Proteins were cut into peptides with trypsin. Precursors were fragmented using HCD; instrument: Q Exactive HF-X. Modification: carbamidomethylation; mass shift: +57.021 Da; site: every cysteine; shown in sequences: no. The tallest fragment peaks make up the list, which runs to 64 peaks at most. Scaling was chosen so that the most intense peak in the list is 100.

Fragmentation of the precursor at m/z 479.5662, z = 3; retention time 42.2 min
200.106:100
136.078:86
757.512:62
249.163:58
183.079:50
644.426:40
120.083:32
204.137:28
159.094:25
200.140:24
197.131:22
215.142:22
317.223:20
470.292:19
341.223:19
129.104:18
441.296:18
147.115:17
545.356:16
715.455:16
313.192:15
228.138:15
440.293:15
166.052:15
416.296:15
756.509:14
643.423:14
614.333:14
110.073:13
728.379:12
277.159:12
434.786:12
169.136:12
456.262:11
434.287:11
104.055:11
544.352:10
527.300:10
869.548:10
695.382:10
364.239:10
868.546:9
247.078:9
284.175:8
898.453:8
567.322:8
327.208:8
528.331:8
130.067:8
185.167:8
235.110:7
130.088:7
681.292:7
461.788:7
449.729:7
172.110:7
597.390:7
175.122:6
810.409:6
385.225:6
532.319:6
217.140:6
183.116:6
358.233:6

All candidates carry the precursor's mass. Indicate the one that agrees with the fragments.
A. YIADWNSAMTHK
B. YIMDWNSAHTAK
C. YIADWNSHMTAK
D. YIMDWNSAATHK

D, peptide YIMDWNSAATHK.

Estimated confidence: very strong, 99%
What each peak is: 104.055 = M immonium, 110.073 = H immonium, 129.104 = y1-H2O, 130.088 = y1-NH3, 136.078 = Y immonium, 147.115 = y1, 159.094 = W immonium, 249.163 = a2, 277.159 = b2, 284.175 = y2, 385.225 = y3, 456.262 = y4, 527.300 = y5, 614.333 = y6, 728.379 = y7
Likely interfering peptide: AQLVQVIGK/2 at m/z 478.31, with 200.106 = b2, 204.137 = y2, 313.192 = b3, 317.223 = y3, 544.352 = y5, 643.423 = y6, 756.509 = y7